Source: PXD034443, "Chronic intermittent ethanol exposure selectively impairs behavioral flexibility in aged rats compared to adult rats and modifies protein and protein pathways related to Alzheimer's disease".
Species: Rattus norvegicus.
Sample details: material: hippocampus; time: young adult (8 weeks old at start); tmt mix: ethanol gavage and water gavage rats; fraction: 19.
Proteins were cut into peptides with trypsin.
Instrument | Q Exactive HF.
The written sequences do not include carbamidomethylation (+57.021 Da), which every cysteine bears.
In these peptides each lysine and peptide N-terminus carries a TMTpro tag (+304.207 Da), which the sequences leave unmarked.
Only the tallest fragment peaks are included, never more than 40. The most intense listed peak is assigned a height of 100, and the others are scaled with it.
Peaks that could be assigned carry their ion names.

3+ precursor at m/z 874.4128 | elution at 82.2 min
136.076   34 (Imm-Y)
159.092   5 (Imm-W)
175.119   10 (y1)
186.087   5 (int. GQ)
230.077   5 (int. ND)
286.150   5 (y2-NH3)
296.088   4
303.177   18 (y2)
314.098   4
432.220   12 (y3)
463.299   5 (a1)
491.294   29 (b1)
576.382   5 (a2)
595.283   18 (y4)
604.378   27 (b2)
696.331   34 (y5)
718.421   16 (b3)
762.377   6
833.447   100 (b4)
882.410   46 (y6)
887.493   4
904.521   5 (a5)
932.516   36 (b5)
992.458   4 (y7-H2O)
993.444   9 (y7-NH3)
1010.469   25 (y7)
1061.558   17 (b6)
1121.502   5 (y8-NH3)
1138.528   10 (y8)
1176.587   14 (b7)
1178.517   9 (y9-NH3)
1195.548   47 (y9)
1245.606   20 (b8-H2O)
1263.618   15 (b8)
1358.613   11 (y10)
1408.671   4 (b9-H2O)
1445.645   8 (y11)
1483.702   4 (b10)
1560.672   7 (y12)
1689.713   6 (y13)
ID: WINDVEDSYGQQWTYEQR - very high, 99%
Mods: only the fixed ones
Calculated mass: 2620.2155 Da
Precursor error: +0.4 ppm
Share of listed intensity explained: 97%
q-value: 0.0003
Protein match: Sodium/potassium-transporting ATPase subunit alpha-1 (Atp1a1, P06685)
Position in protein: 894-911
Precursor neutral mass: 2620.217 Da
Order not shown by the fragments: none